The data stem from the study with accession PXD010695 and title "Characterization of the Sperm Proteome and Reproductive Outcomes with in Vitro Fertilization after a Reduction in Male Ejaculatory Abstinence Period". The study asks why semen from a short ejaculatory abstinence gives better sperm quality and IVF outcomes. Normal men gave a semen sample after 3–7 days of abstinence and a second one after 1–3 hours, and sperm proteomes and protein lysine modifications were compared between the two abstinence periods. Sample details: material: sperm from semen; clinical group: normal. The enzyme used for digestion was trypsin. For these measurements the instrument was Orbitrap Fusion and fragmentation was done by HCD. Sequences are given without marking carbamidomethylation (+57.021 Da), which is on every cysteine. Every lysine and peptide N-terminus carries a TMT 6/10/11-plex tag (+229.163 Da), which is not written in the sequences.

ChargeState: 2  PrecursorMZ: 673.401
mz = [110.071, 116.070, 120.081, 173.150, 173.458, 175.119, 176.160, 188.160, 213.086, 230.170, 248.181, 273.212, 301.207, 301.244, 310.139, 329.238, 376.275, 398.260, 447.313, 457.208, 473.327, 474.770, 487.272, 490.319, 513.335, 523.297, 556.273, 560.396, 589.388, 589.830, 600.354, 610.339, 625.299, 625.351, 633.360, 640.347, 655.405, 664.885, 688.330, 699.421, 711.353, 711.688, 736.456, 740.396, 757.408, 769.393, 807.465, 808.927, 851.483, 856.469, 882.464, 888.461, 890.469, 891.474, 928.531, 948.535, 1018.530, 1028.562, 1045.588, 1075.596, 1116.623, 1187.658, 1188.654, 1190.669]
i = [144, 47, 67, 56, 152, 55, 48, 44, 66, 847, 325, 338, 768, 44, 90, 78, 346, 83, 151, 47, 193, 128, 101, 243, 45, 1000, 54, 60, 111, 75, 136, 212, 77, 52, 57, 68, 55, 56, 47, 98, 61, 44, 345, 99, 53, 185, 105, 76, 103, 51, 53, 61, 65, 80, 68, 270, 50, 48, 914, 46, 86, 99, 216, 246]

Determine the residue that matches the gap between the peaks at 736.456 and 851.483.
The residue mass of aspartate (D) is 115.027, which matches the gap of 115.027.

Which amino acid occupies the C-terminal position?
K (lysine).

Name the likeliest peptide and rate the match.
APPDFVNK (prob. 99%)

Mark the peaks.
m/z 120.081: imm. F
m/z 213.086: internal PD
m/z 230.170: whole tag
m/z 273.212: a1
m/z 301.207: b1
m/z 310.139: internal PPD
m/z 376.275: y1
m/z 398.260: b2
m/z 457.208: internal PPDF
m/z 474.770: y6^2+
m/z 490.319: y2
m/z 523.297: y7^2+
m/z 556.273: internal PPDFV
m/z 589.388: y3
m/z 610.339: b4
m/z 664.885: precursor-NH3^2+
m/z 736.456: y4
m/z 757.408: b5
m/z 851.483: y5
m/z 856.469: b6
m/z 948.535: y6
m/z 1028.562: y7-NH3
m/z 1045.588: y7

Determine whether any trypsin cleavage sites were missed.
Count: 0.

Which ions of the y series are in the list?
y1, y2, y3, y4, y5, y6 and y7.

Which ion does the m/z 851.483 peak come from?
m/z 851.483 is identified as y5, representing the last 5 residues (DFVNK), charge 1+.

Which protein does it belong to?
Testis-specific serine/threonine-protein kinase 6 (TSSK6, Q9BXA6), residues 48 to 55.